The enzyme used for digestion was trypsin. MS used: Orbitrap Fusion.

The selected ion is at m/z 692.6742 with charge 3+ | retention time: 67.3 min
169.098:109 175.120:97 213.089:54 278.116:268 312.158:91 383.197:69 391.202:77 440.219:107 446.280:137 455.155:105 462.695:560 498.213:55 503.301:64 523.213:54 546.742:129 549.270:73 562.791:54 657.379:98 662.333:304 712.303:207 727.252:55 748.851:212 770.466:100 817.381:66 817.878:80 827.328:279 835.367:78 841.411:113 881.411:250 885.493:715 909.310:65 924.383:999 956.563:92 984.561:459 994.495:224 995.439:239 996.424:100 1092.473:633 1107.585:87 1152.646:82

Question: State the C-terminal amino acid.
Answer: Arginine [R].

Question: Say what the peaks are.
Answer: 175.120 y1, 549.270 y5, 712.303 y6, 827.328 y7, 924.383 y8, 462.695 y8^2+, 498.213 y9^2+, 1092.473 y10, 546.742 y10^2+, 446.280 b4, 503.301 b5, 657.379 b7, 770.466 b8, 885.493 b9, 984.561 b10, 1152.646 b12, 169.098 b2-NH3, 956.563 a10, 213.089 internal PD, 312.158 internal DVP, 383.197 internal PGID

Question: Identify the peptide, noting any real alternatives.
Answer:
1. KGFIGPGIDVPAPDM[Dioxidation]STGER	probable, 90%

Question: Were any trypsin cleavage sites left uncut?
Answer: 1, namely after K1.

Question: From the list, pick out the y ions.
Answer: y1, y5, y6, y7, y8, y9 and y10.

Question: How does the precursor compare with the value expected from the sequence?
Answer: The calculated m/z is 692.6737, so the error is +0.7 ppm.

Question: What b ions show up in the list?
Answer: b4, b5, b7, b8, b9, b10 and b12.